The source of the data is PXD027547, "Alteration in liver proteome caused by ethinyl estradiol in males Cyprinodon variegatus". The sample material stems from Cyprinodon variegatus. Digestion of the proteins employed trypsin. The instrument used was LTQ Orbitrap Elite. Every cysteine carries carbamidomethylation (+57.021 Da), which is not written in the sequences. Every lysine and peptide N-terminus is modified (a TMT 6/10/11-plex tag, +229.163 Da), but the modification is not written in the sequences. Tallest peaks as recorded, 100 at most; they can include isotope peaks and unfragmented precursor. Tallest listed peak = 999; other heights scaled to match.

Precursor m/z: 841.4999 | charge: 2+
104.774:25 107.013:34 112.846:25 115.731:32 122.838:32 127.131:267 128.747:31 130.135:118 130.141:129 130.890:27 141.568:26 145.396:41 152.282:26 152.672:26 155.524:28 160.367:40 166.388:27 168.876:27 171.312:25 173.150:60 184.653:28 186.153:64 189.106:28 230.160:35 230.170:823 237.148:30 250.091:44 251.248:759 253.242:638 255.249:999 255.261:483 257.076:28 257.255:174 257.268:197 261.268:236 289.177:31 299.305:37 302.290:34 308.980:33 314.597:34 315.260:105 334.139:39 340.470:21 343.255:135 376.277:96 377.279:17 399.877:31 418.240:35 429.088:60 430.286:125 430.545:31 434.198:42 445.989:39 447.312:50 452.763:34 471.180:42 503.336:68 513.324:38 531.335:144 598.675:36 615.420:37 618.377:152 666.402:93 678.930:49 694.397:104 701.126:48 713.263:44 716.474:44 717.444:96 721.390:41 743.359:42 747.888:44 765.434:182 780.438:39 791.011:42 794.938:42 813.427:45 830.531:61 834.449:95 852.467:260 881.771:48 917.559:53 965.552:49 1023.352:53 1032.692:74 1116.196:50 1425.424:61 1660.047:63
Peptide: LSTYASIVGNAK [0.99]
Mods: only the fixed ones | Elemental formula: C70[13C]8H130N16[15N]2O22 | Share of listed intensity explained: 36% | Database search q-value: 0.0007 | Peptide ends: one end was not made by the enzyme | Residues whose order the peaks leave open: G9-N10
What each peak is:
127.13,reporter ion
130.14,reporter ion
130.14,reporter ion
230.17,intact tag
315.26,a1
343.26,b1
376.28,y1
377.28,y1 13C
430.29,b2
447.31,y2
503.34,a3
513.32,b3-H2O
531.34,b3
618.38,y4
666.40,a4
694.40,b4
717.44,y5
765.43,b5
830.53,y6
834.45,b6-H2O
852.47,b6
917.56,y7
965.55,b7